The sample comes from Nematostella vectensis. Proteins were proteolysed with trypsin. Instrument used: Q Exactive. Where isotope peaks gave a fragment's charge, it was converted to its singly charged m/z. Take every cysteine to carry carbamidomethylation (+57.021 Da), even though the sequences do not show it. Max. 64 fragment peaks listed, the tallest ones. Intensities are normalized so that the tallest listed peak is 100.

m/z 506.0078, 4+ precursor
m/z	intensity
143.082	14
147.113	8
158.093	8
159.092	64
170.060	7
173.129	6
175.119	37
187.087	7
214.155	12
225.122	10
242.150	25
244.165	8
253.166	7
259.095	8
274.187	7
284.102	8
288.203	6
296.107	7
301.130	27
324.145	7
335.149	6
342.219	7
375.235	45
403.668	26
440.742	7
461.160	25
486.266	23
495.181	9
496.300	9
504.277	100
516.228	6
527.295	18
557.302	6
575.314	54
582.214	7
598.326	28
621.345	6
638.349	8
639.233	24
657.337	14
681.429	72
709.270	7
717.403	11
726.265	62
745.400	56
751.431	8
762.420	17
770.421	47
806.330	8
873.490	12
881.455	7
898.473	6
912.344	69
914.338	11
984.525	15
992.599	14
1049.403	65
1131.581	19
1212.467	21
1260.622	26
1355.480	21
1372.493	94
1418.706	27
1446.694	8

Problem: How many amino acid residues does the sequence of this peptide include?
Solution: 16 residues in total.

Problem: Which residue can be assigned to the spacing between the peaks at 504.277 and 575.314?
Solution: Measured gap 71.037 versus residue mass 71.037: a match to alanine (A).

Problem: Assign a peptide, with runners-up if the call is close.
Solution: IRQEAFKEEEWAETVR
Confidence: 0.99

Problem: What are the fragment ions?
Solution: 158.093 [y1-NH3]; 159.092 [imm W]; 175.119 [y1]; 253.166 [b2-NH3]; 274.187 [y2]; 375.235 [y3]; 486.266 [y4-H2O]; 504.277 [y4]; 516.228 [KEEE internal]; 527.295 [b4]; 557.302 [y5-H2O]; 575.314 [y5]; 598.326 [b5]; 717.403 [a6]; 745.400 [b6]; 873.490 [b7]; 984.525 [b8-H2O]; 1131.581 [b9]; 1260.622 [b10]; 1418.706 [a11]; 1446.694 [b11]

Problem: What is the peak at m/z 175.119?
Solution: Identity of m/z 175.119: y1 - the last residue (R), charge 1+.

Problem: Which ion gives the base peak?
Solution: The signal at m/z 504.277 is annotated y4: the last 4 residues (ETVR), charge 1+.

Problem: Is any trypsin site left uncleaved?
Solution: Missed cleavages: 2; C-terminal to R2 and K7.

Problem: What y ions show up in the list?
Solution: y1, y2, y3, y4 and y5.